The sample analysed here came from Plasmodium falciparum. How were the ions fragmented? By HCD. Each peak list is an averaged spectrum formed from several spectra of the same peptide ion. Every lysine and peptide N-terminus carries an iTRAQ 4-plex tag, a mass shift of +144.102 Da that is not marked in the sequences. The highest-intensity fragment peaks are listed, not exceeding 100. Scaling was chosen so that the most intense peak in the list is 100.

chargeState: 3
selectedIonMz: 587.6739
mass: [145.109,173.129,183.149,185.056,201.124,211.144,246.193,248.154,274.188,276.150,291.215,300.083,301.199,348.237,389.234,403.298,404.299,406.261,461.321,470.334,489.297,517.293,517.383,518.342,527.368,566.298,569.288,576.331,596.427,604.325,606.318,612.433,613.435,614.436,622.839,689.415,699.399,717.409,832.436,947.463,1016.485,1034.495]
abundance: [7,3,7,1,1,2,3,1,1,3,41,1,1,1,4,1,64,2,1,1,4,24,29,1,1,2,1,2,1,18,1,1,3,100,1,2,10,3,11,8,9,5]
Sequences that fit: {"MLQSLDDSLPLIK": 0.99}
Theoretical neutral mass: 1759.9997 Da | Explained intensity: 93% | Bond coverage: 12 of 12 | Order not shown by the fragments: none
Peak assignments: tag ion (145.109), internal-SL-CO (173.129), internal-LP-CO (183.149), internal-SL (201.124), internal-LP (211.144), a1 (248.154), y1-NH3 (274.188), b1 (276.150), y1 (291.215), b2 (389.234), y2 (404.299), a3 (489.297), b3 (517.293), y3 (517.383), a4 (576.331), y4-H2O (596.427), b4 (604.325), y4 (614.436), a5 (689.415), b5-H2O (699.399), b5 (717.409), b6 (832.436), b7 (947.463), b8-H2O (1016.485), b8 (1034.495)